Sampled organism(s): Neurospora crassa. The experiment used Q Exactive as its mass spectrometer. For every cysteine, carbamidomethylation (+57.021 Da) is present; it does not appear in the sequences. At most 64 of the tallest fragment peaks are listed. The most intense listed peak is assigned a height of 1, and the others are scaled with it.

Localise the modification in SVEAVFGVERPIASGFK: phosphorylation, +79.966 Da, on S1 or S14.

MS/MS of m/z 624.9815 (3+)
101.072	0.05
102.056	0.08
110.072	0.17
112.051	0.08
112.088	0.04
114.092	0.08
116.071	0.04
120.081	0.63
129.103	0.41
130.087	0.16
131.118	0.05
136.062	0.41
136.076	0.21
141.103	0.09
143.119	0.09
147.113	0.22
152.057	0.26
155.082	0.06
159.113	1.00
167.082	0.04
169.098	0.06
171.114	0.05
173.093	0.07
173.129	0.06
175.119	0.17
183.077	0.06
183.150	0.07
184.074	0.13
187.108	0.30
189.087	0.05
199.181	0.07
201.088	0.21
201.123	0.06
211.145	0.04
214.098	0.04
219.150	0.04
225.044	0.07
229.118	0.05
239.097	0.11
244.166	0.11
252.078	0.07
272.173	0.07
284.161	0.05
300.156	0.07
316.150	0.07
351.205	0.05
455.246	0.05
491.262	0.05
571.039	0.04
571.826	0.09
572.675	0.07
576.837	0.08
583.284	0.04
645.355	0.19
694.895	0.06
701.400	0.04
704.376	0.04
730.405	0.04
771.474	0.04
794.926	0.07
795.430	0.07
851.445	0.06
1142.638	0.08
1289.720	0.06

The site is S14: SVEAVFGVERPIAS(+79.97)GFK. S14 fits b2 at 187.108 and b3 at 316.150; the alternative, S1, fails to.

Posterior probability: 0.99
Identified fragments: immonium E = 102.056 | immonium R-NH3 = 112.088 | immonium F = 120.081 | y1-H2O = 129.103 | y1-NH3 = 130.087 | AV-CO internal = 143.119 | y1 = 147.113 | a2 = 159.113 | b2-H2O = 169.098 | AV internal = 171.114 | EA-CO internal = 173.093 | EA-H2O internal = 183.077 | PI-CO internal = 183.150 | b2 = 187.108 | EA internal = 201.088 | VE-CO internal = 201.123 | PI internal = 211.145 | VE internal = 229.118 | VEA internal = 300.156 | b3 = 316.150 | y3 = 351.205 | y5-H3PO4 = 491.262 | y11-H3PO4²⁺ = 571.826 | y10-H2O²⁺ = 583.284 | y12-H3PO4²⁺ = 645.355 | y13-H3PO4²⁺ = 694.895 | y7-H3PO4 = 701.400 | y14-H3PO4²⁺ = 730.405 | y15-H3PO4²⁺ = 794.926 | y15-H3PO4²⁺ iso1 = 795.430 | y11-H3PO4 = 1142.638 | y12-H3PO4 = 1289.720